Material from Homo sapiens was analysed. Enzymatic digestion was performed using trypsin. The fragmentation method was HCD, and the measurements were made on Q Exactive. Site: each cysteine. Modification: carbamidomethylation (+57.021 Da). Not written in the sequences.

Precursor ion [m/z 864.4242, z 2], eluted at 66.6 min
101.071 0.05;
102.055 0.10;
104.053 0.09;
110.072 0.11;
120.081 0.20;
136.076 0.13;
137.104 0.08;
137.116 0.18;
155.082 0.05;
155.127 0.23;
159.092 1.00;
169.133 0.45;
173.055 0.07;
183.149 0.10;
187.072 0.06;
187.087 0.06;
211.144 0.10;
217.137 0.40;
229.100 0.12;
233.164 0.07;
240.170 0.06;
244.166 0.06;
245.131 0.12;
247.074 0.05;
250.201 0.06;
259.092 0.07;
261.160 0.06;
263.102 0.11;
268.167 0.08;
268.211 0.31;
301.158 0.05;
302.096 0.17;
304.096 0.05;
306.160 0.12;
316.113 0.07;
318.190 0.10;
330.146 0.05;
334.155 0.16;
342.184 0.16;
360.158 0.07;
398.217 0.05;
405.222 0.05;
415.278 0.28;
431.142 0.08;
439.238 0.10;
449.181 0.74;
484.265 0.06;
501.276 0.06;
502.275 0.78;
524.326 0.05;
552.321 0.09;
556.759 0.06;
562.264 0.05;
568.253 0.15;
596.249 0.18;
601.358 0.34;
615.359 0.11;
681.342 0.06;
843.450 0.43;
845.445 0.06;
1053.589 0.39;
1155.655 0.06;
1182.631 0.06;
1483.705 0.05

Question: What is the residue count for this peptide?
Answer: Peptide length = 15 residues.

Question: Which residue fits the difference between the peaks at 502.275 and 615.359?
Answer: The step is 113.084; leucine or isoleucine (L/I) has residue mass 113.084 and matches it.

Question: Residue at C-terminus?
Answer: Lysine, symbol K.

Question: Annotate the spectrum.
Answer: 102.06 imm E, 104.05 imm M, 136.08 imm Y, 137.12 y1-H2O, 155.13 y1, 217.14 a2, 245.13 b2, 302.10 internal-DGE, 304.10 internal-MDG, 316.11 internal-GEE, 318.19 y2, 342.18 internal-LPM, 360.16 b3, 405.22 y3, 431.14 internal-DGEE, 439.24 internal-PLPM, 484.27 y4-H2O, 502.28 y4, 552.32 internal-PLPML, 615.36 y5, 843.45 y7, 1053.59 y9, 1182.63 y10

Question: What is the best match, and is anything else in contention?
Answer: LMDGEEPLPMLPSYK(+8.01) [99%]